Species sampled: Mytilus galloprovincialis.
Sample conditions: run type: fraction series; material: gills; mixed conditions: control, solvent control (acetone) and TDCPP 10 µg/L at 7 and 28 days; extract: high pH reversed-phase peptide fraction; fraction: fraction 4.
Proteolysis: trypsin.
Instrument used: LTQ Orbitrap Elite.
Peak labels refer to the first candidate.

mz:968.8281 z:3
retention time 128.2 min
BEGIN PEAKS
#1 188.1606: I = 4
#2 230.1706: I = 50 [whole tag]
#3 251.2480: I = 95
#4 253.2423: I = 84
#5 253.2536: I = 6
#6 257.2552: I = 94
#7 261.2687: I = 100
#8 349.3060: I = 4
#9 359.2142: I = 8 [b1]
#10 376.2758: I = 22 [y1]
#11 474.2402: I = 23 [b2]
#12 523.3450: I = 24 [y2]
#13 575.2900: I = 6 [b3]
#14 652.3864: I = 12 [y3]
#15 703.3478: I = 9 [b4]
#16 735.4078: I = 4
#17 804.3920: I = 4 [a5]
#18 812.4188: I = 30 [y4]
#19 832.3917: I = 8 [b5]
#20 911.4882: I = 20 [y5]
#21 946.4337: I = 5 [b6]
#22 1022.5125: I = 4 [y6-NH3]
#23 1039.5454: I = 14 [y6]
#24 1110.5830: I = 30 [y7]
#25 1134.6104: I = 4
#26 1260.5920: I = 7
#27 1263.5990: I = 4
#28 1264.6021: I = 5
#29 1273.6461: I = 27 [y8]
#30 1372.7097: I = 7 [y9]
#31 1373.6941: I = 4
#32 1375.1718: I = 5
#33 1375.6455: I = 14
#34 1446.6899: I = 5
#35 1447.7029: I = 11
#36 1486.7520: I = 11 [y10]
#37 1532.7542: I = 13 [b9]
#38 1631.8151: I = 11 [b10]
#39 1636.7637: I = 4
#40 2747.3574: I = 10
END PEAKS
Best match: (tmt)-EDTQENK(tmt)DNVYAQVC(cam)EFK(tmt) [0.99]
Mods: a TMT 6/10/11-plex tag on the N-terminus, a TMT 6/10/11-plex tag on K7, carbamidomethylation on C15 and a TMT 6/10/11-plex tag on K18
Chemical formula: C117[13C]12H201N28[15N]3O42S
Monoisotopic mass: 2903.4580 Da
Intensity explained: 42%
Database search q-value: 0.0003
From protein: Transglutaminase-like domain-containing protein (MGAL_10B086807, A0A8B6H439)
Taxon: Mytilus galloprovincialis
Measured neutral mass: 2903.462 Da
Order taken from the database: K7-D8